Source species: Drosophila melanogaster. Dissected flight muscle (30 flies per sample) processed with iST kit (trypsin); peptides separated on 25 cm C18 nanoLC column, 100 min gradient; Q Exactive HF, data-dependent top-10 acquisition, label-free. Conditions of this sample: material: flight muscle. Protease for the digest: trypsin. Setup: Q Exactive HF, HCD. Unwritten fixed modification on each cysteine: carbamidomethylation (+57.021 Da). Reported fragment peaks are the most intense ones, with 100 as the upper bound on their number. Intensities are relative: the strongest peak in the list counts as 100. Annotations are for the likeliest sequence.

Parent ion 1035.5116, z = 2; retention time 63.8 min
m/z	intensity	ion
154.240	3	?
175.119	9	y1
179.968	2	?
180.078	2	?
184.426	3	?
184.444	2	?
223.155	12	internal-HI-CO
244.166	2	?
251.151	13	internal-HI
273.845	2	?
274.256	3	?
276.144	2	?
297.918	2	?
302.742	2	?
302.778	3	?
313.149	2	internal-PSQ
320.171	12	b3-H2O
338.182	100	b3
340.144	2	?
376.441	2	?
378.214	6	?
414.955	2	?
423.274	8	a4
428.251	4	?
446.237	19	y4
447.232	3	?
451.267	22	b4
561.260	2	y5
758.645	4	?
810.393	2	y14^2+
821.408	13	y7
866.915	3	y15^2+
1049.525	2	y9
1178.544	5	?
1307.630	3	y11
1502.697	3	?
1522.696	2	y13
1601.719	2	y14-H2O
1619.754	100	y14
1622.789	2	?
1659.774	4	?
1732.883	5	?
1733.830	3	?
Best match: TVHIPSQEELDIFDAAER, confident
Modifications: none
Formula: C90H140N24O32
Theoretical neutral mass: 2069.0065 Da
Matched intensity: 82%
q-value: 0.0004
Order not fixed by the main ion series: T1-H3, S6-Q7, L10-D11, I12-F13, A15-E17